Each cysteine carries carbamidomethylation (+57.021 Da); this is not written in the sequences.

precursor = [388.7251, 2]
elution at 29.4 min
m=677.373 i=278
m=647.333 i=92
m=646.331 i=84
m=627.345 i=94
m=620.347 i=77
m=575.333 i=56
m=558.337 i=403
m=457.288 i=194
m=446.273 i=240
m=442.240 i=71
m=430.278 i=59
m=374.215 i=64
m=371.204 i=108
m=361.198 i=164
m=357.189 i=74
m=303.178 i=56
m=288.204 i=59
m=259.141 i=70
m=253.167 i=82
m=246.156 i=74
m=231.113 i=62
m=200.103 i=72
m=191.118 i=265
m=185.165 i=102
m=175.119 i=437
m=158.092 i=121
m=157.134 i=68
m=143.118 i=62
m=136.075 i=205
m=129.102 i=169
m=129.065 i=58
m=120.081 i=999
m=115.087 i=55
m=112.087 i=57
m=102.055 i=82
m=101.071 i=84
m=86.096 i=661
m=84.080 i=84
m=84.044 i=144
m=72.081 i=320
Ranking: {"AFGAALAR": "98%"}
Calculated monoisotopic mass: 775.4341 Da | Matched intensity: 51% | Backbone bonds with an ion: 4 of 7 | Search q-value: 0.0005 | Precursor neutral mass: 775.436 Da
Assigned peaks: 86.096 [imm(L/I)], 101.071 [internal-GA-CO], 112.087 [imm(R-NH3)], 120.081 [imm(F)], 129.065 [internal-GA], 158.092 [y1-NH3], 175.119 [y1], 191.118 [a2], 200.103 [internal-GAA], 246.156 [y2], 430.278 [y4], 558.337 [y6]

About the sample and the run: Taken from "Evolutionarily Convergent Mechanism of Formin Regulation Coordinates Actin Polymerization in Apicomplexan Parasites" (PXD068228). Sample species: Toxoplasma gondii ME49. Sample conditions: strain: ME49; extract: in-gel tryptic digest. The protease here was trypsin. Acquired on Orbitrap Eclipse.